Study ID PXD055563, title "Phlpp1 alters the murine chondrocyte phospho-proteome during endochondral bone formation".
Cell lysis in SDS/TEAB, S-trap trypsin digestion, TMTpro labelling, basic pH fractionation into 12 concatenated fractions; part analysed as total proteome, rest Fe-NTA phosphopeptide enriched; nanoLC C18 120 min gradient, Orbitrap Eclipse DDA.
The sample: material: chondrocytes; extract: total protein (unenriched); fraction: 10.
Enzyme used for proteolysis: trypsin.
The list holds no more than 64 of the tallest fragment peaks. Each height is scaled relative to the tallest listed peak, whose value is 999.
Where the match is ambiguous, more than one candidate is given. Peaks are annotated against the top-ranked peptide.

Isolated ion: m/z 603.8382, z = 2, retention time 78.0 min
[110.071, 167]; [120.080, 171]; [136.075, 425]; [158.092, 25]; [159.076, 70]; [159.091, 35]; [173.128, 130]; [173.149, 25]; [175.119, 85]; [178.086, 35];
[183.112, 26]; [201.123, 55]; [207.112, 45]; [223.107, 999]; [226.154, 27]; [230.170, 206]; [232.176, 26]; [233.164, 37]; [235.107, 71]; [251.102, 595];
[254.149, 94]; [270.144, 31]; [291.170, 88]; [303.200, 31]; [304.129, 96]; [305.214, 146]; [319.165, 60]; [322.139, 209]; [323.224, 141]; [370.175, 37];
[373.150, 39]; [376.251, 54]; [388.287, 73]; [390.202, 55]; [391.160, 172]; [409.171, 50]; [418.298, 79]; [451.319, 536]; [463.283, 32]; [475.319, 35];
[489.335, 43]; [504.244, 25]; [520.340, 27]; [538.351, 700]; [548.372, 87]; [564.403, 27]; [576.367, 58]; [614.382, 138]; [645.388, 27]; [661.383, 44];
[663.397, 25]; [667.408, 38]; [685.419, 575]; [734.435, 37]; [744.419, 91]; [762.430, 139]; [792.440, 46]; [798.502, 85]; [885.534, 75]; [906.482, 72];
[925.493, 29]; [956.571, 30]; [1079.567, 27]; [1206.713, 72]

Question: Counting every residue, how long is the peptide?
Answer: Its length is 8 residues.

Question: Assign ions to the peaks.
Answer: 451.319 y1 +K[TMTpro], 538.351 y2 +S, 685.419 y3 +F, 798.502 y4 +L, 885.534 y5 +S, 956.571 y6 +A, 251.102 b2 +SY, 322.139 b3 +A, 409.171 b4 +S, 520.340 y2-H2O, 667.408 y3-H2O, 304.129 b3-H2O, 391.160 b4-H2O, 504.244 b5-H2O, 223.107 a2, 159.076 internal-AS, 173.128 internal-SL-CO, 183.112 internal-SL-H2O, 201.123 internal-SL, 207.112 internal-YA-CO, 235.107 internal-YA, 120.080 imm. F, 136.075 imm. Y, 305.214 intact tag

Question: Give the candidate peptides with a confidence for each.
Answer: SYASLFSK[TMTpro]
P(correct): 0.99

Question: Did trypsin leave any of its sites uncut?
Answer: None were missed.